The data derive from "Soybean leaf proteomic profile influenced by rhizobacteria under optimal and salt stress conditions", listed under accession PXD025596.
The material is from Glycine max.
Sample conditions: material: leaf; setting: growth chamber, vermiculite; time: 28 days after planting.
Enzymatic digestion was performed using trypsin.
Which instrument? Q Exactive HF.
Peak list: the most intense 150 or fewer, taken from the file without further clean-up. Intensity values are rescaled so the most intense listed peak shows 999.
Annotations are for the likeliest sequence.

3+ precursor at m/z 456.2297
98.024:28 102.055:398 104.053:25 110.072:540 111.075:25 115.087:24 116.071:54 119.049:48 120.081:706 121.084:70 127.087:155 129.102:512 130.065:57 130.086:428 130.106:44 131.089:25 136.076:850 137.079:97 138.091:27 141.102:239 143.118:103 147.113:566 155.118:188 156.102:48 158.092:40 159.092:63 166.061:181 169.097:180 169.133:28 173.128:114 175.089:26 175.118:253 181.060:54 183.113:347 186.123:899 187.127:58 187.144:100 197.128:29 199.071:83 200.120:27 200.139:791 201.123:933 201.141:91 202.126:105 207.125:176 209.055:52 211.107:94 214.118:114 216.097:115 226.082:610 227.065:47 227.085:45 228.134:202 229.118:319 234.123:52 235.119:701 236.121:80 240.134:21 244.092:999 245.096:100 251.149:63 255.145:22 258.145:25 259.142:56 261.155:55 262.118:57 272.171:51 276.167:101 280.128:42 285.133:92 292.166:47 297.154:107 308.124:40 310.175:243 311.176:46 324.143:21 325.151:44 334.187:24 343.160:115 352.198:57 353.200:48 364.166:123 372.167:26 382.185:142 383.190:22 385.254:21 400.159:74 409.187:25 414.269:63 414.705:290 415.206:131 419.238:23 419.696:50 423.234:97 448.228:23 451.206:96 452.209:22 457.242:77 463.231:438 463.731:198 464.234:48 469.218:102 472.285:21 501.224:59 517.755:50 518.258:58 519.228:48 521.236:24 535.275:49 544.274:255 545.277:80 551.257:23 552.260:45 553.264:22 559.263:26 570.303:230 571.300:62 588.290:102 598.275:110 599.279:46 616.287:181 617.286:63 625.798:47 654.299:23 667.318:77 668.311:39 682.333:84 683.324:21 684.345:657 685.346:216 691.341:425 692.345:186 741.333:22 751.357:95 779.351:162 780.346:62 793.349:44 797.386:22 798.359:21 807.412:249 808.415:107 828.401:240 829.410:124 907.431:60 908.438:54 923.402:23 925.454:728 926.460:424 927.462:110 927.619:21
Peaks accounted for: [(147.113, "y1 +K"), (310.175, "y2 +Y"), (544.274, "y4 +SF"), (691.341, "y5 +F"), (828.401, "y6 +H"), (414.705, "y6^2"), (925.454, "y7 +P"), (463.231, "y7^2"), (229.118, "b2 +VE"), (343.160, "b3 +N"), (129.102, "y1-18"), (130.086, "y1-17"), (292.166, "y2-18"), (625.798, "y10-17^2"), (211.107, "b2-18"), (325.151, "b3-18"), (201.123, "a2"), (334.187, "int. VPH"), (372.167, "int. HFS"), (382.185, "int. PHF"), (448.228, "int. NVPH"), (469.218, "int. PHFS"), (616.287, "int. PHFSF"), (779.351, "int. PHFSFY"), (102.055, "immonium E"), (110.072, "immonium H"), (120.081, "immonium F"), (136.076, "immonium Y"), (111.075, "immonium H isotope"), (121.084, "immonium F isotope"), (130.106, "y1-18 isotope"), (131.089, "y1-17 isotope"), (137.079, "immonium Y isotope"), (202.126, "a2 isotope"), (311.176, "y2 isotope"), (383.190, "int. PHF isotope"), (415.206, "y6^2 isotope"), (463.731, "y7^2 isotope"), (464.234, "y7^2 2nd isotope"), (545.277, "y4 isotope"), (617.286, "int. PHFSF isotope"), (692.345, "y5 isotope"), (829.410, "y6 isotope"), (926.460, "y7 isotope"), (927.462, "y7 2nd isotope")]
Best candidate: VENVPHFSFYK
Probability correct: 99%
PTMs: none
Elemental formula: C66H91N15O17
Monoisotopic mass: 1365.6717 Da
Share of listed intensity explained: 47%
Backbone bonds with an ion: 8 of 10
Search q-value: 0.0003
Neutral mass: 1365.667 Da
Stretches of unproven order: V1-E2, S8-F9